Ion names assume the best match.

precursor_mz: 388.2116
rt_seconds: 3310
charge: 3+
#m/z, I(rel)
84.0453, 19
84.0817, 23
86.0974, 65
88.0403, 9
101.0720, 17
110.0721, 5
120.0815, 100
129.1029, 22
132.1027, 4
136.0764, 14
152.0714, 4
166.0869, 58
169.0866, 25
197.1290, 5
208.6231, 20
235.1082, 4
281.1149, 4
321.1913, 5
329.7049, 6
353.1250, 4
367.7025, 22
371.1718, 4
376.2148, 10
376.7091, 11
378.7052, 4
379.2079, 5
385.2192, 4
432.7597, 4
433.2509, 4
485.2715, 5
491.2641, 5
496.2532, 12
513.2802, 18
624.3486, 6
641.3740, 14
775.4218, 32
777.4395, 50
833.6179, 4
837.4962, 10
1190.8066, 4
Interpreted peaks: 84.05: imm(Q-NH3), 84.08: imm(K-NH3), 86.10: imm(L/I), 88.04: imm(D), 101.07: a(1), 120.08: imm(F), 166.09: y(1), 281.11: y(2), 321.19: b(5)^2, 376.21: b(6)-H2O^2, 376.71: b(6)-NH3^2, 385.22: b(6)^2, 432.76: b(7)-H2O^2, 433.25: b(7)-NH3^2, 485.27: int IDKQ, 496.25: b(4)-NH3, 513.28: b(4), 624.35: b(5)-NH3, 641.37: b(5)
Likeliest peptide: QRIDKQIDF
Estimated confidence: confident
Competing matches: -
Modified residues: none
Molecular formula: C51H83N15O16
Monoisotopic mass: 1161.6142 Da
Precursor error: -1.1 ppm
Share of listed intensity explained: 61%
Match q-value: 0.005
Source protein: Desmoplakin (DSP, P15924)
Residues: 868-876
Organism: Homo sapiens
Observed mass: 1161.613 Da

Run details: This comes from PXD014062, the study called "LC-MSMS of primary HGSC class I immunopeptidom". Source species: Homo sapiens. Experimental condition: material: ovarian tumor tissue; clinical group: high-grade serous ovarian carcinoma; extract: MHC class I immunoprecipitated peptides (W6/32). No enzymatic digestion preceded the measurement of these peptides. MS instrument: Q Exactive HF.